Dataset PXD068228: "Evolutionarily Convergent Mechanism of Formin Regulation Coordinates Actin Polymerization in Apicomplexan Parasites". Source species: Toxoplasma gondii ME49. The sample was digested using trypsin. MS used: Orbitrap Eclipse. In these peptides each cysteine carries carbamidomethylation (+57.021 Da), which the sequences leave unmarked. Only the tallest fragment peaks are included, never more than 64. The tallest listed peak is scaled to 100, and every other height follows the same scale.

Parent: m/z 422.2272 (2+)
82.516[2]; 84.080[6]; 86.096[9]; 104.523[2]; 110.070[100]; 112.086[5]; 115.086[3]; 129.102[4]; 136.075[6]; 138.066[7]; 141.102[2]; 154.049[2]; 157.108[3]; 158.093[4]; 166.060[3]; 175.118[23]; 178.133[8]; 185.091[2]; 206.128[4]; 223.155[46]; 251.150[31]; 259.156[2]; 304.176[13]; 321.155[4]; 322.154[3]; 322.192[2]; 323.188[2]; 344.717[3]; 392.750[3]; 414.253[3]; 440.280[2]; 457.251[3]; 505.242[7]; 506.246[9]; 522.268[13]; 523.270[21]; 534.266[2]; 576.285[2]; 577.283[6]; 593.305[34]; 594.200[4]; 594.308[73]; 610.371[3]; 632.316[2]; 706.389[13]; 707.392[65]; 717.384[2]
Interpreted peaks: 175.118 = y1 | 522.268 = y4 | 593.305 = y5 | 706.389 = y6 | 251.150 = b2 | 322.192 = b3 | 157.108 = y1-18 | 158.093 = y1-17 | 321.155 = y2-17 | 505.242 = y4-17 | 304.176 = b3-18 | 223.155 = a2 | 185.091 = internal PS | 86.096 = imm. L/I | 110.070 = imm. H | 112.086 = imm. R-17 | 136.075 = imm. Y
Assignment: HLAPSYR (0.99)
Molecular formula: C38H58N12O10; Calculated monoisotopic mass: 842.4399 Da; Precursor error: -0.0 ppm; Bonds covered: 4 of 6; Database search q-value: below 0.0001; Protein's organism: Toxoplasma gondii